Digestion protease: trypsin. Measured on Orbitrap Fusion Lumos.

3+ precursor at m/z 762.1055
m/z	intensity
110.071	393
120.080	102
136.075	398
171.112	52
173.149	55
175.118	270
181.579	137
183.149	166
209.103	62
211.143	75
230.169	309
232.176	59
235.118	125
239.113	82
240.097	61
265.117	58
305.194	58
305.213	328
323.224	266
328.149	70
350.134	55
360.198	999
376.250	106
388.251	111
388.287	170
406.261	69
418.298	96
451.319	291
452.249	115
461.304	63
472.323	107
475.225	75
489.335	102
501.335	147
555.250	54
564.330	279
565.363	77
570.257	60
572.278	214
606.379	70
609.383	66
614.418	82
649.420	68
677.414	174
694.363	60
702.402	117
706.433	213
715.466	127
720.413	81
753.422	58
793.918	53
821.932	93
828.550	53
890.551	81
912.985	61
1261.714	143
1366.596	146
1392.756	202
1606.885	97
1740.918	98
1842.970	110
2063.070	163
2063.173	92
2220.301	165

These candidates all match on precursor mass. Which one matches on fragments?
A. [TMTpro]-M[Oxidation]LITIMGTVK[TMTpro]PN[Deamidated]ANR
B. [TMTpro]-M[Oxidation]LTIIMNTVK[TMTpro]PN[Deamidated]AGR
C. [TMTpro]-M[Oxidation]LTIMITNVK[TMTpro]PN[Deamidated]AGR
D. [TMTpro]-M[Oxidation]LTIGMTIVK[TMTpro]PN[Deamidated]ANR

Answer A: [TMTpro]-M[Oxidation]LITIMGTVK[TMTpro]PN[Deamidated]ANR.

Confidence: 0.95
Peaks accounted for:
y1 175.12
whole tag 305.21
y3 360.20
b1 452.25
y4 475.23
b2-64 501.34
y5-17 555.25
y5 572.28
b3-64 614.42
b4-64 715.47
y11(2+) 753.42
b5-64 828.55
y9 1261.71
y10 1392.76
y12 1606.89